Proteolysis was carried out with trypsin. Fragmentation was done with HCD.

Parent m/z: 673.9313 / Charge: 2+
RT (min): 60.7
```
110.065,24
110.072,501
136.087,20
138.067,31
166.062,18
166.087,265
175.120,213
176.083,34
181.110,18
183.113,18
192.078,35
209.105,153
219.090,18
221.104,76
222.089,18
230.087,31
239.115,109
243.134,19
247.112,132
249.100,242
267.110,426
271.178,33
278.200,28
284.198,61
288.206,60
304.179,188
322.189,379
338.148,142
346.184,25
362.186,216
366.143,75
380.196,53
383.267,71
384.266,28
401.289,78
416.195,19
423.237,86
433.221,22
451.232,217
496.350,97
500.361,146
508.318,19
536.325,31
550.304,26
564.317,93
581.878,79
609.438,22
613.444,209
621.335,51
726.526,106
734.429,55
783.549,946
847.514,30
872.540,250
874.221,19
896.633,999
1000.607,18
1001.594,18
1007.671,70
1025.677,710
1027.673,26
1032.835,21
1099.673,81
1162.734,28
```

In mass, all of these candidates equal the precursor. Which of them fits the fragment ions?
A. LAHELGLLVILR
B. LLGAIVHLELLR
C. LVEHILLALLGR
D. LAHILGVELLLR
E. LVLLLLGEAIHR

Which one? A, LAHELGLLVILR. How many b and y ions does each candidate match? 17 for A, 4 for B, 1 for C, 7 for D and 1 for E.

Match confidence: very strong
Fragment assignments: imm. H 110.072 | y1 175.120 | int AH-28 181.110 | int AH 209.105 | int HE-28 239.115 | int EL 243.134 | int HE-18 249.100 | int HE 267.110 | y2-17 271.178 | int LGL 284.198 | y2 288.206 | b3-18 304.179 | b3 322.189 | int AHE 338.148 | int HEL-18 362.186 | int HEL 380.196 | int GLLV 383.267 | y3-17 384.266 | y3 401.289 | a4 423.237 | b4-18 433.221 | b4 451.232 | y4 500.361 | a5 536.325 | b5 564.317 | y10(2+) 581.878 | y5 613.444 | b6 621.335 | y6 726.526 | b7 734.429 | y7 783.549 | b8 847.514 | y8 896.633 | y9-18 1007.671 | y9 1025.677 | y10 1162.734